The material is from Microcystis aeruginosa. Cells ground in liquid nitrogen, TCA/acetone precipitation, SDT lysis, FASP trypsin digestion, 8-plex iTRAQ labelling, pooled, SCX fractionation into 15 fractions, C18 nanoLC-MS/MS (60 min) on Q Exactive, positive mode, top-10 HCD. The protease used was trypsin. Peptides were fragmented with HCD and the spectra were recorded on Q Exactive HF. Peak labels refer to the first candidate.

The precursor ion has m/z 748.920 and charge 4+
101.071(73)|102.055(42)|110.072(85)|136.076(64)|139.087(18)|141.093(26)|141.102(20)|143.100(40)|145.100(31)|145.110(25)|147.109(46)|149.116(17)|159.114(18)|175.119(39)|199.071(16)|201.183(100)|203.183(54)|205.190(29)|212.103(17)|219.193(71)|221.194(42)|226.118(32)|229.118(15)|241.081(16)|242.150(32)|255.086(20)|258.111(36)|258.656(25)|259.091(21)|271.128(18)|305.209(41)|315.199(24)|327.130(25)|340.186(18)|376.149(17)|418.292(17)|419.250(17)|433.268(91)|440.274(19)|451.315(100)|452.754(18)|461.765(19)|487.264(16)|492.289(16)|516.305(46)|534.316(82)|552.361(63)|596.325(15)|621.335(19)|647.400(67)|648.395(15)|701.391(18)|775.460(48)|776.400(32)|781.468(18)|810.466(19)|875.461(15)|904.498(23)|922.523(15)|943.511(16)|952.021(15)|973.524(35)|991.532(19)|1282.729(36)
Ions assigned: imm Q at 101.071 | imm E at 102.055 | imm H at 110.072 | imm Y at 136.076 | int(GAL) at 242.150 | cleaved tag at 305.209 | b1 at 433.268 | y1 at 451.315 | b2-H2O at 516.305 | b2 at 534.316 | y2 at 552.361 | b3 at 647.400 | y9-H2O++ at 701.391 | b4 at 775.460 | y4 at 781.468 | b5 at 904.498 | y14-NH3++ at 943.511 | y14++ at 952.021 | b6-H2O at 973.524 | b6 at 991.532 | y8 at 1282.729
Hits:
1. (itraq8)-QTLQESVEGALLHPQLYTQTK(itraq8), probability 99%
Modified residues: an iTRAQ 8-plex tag on the N-terminus and an iTRAQ 8-plex tag on K21; Formula: C119[13C]14H218N34[15N]2O41; Intensity explained: 47%